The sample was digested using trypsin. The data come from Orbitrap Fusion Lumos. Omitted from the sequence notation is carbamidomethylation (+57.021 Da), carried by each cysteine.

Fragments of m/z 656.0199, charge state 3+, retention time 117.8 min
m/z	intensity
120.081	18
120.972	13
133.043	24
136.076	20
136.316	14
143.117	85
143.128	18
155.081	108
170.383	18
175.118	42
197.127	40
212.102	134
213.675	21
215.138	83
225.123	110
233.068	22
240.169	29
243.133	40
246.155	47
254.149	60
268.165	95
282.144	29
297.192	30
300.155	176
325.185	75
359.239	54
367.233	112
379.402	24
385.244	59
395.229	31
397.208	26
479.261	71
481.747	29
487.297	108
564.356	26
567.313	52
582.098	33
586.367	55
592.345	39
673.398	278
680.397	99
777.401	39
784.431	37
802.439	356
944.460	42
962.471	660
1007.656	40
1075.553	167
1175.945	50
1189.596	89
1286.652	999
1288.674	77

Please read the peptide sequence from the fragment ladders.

A neutral mass of 1965.038 Da follows from the precursor at m/z 656.0199 with charge 3+.

The y series goes from the C-terminus, and its starting value is water plus a proton (19.018):
y1 175.118: +156.100 = R
y2 246.155: +71.037 = A
y3 359.239: +113.084 = L/I
y4 487.297: +128.058 = Q
y5 586.367: +99.070 = V
y6 673.398: +87.031 = S
y7 802.439: +129.041 = E
y8 962.471: +160.032 = C(+57.02)
y9 1075.553: +113.082 = L/I
y10 1189.596: +114.043 = N
y11 1286.652: +97.056 = P
From the last y ion up to MH+: 679.39 = a stretch that the mass alone does not identify

Starting from a proton (1.007), the b series reads from the N-terminus:
b2 243.133: +242.126 = maybe E + L/I, or K + N; order not shown
b3 300.155: +57.022 = G
b? 567.313: +267.158 = a stretch that the mass alone does not identify
b? 680.397: +113.084 = L/I

That gives [242.126 Da]G[267.158 Da]LPNLCESVQLAR; these steps do not settle the rest. Leu and Ile weigh the same, so both are written L.

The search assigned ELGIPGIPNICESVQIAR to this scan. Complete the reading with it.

242.126 = EL (calculated 242.127)
267.158 = IPG (calculated 267.158)
Whole peptide: calculated 1965.035 Da, measured 1965.038.

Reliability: 99%
Matched peaks: y1 175.12 | y2 246.16 | y3 359.24 | y4 487.30 | y5 586.37 | y6 673.40 | y7 802.44 | y8 962.47 | y9 1075.55 | y10 1189.60 | y11 1286.65 | y14^2+ 777.40 | b2 243.13 | b3 300.16 | b6 567.31 | b7 680.40 | y7-H2O 784.43 | y8-H2O 944.46 | b2-H2O 225.12 | b3-H2O 282.14 | b4-H2O 395.23 | a2 215.14 | int PG 155.08 | int PN 212.10 | int GIP 268.17 | int IPN 325.19 | int PGIPN 479.26 | int PGIPNI 592.35 | Imm-C(cam) 133.04